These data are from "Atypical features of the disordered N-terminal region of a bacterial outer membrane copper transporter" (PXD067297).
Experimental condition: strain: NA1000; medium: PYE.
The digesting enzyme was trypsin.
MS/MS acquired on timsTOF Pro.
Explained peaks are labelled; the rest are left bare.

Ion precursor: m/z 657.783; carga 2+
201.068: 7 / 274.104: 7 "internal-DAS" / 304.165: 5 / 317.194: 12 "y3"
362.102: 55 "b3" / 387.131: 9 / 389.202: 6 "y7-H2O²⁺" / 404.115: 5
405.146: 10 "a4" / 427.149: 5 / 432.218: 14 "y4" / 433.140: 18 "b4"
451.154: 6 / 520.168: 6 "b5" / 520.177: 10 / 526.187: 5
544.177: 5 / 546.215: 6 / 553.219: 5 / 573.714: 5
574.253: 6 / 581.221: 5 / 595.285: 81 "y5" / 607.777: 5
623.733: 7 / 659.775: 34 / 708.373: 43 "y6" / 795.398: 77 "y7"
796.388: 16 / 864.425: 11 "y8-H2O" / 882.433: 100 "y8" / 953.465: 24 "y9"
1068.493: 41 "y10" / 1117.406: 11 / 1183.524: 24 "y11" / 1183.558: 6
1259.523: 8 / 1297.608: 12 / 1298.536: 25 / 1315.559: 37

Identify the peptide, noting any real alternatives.
MDDASSLYDAAR
Reliability: almost certain
Competing matches: none in contention

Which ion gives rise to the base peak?
m/z 882.433: y8, the last 8 residues (SSLYDAAR), charge 1+.

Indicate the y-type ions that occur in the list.
y3, y4, y5, y6, y7, y8, y9, y10 and y11.

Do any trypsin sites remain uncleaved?
None.